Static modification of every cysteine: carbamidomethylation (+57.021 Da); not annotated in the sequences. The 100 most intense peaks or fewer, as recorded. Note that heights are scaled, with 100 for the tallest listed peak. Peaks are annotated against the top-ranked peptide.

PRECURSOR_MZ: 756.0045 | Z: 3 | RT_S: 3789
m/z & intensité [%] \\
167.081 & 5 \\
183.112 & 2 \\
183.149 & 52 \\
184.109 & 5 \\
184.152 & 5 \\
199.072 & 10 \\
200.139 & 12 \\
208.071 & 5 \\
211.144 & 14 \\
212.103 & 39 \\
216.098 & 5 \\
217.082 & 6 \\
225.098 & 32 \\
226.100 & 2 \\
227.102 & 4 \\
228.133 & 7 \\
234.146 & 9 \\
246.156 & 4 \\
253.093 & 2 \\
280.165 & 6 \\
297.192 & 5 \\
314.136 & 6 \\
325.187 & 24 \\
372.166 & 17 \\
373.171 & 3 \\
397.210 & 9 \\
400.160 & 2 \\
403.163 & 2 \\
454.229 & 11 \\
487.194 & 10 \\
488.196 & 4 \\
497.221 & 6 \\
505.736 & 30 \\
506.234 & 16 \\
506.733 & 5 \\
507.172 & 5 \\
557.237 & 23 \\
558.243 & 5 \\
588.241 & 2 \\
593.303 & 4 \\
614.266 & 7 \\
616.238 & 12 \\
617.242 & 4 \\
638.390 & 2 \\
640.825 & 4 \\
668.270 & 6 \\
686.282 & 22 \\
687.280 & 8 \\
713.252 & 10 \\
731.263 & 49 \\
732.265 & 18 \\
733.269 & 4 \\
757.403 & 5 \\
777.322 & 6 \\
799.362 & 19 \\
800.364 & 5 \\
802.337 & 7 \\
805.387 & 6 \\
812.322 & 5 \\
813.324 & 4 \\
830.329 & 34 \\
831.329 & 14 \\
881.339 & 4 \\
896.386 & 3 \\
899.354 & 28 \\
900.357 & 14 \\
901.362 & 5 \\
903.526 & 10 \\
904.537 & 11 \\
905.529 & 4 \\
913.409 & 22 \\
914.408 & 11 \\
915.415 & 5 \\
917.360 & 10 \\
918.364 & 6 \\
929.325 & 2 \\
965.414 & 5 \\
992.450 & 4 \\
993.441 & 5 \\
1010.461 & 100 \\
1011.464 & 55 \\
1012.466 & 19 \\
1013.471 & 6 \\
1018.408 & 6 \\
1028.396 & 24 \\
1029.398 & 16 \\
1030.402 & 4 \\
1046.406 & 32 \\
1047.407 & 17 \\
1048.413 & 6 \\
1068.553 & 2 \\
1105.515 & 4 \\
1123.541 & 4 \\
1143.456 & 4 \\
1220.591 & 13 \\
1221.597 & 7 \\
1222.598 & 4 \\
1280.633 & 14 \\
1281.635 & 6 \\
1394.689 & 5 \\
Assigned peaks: y2 (234.146), y3 (397.210), y4 (557.237), y5 (686.282), y6 (799.362), y7 (913.409), y8 (1010.461), y8^2 (505.736), y9 (1123.541), y10 (1220.591), b2 (225.098), b3 (372.166), b4 (487.194), b5 (616.238), b6 (731.263), b7 (830.329), b8 (917.360), b9 (1046.406), b10 (1143.456), y5-H2O (668.270), y7-NH3 (896.386), y8-H2O (992.450), y8-NH3 (993.441), y8-NH3^2 (497.221), b6-H2O (713.252), b7-H2O (812.322), b8-H2O (899.354), b9-H2O (1028.396), a5 (588.241), a7 (802.337), a9 (1018.408), internal PI-CO (183.149), internal PN-CO (184.109), internal SE-H2O (199.072), internal NI-CO (200.139), internal PI (211.144), internal PN (212.103), internal SE (217.082), internal EP (227.102), internal NI (228.133), internal SEP (314.136), internal IPN (325.187), internal HFD (400.160), internal IEC (403.163), internal PNIE (454.229), internal FDED (507.172), internal PNIECY (777.322), internal PI-CO+i (184.152), b2+i (226.100), b3+i (373.171), b4+i (488.196), y8^2+i (506.234), y8^2+2i (506.733), y4+i (558.243), b5+i (617.242), y5+i (687.280), b6+i (732.265), b6+2i (733.269), y6+i (800.364), b7-H2O+i (813.324), b7+i (831.329), b8-H2O+i (900.357), b8-H2O+2i (901.362), y7+i (914.408), y7+2i (915.415), b8+i (918.364), y8+i (1011.464), y8+2i (1012.466), y8+3i (1013.471), b9-H2O+i (1029.398), b9-H2O+2i (1030.402), b9+i (1047.407), b9+2i (1048.413), y10+i (1221.597), y10+2i (1222.598)
Best candidate: SHFDEDVSEPIPNIECYSK
How sure: 99%
Modifications: only the fixed ones | Calculated mass: 2264.9896 Da | Precursor error: +0.9 ppm | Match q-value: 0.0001 | Neutral mass: 2264.992 Da | Residues the ladder does not order: S1-H2, S18-K19

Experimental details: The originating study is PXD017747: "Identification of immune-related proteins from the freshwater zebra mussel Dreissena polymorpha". Taxon: Dreissena polymorpha. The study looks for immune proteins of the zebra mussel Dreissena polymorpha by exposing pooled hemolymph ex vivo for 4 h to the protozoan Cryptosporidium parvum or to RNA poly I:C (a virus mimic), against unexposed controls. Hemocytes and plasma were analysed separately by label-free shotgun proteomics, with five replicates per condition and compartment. Proteolytic enzyme: trypsin. MS used: Q Exactive HF.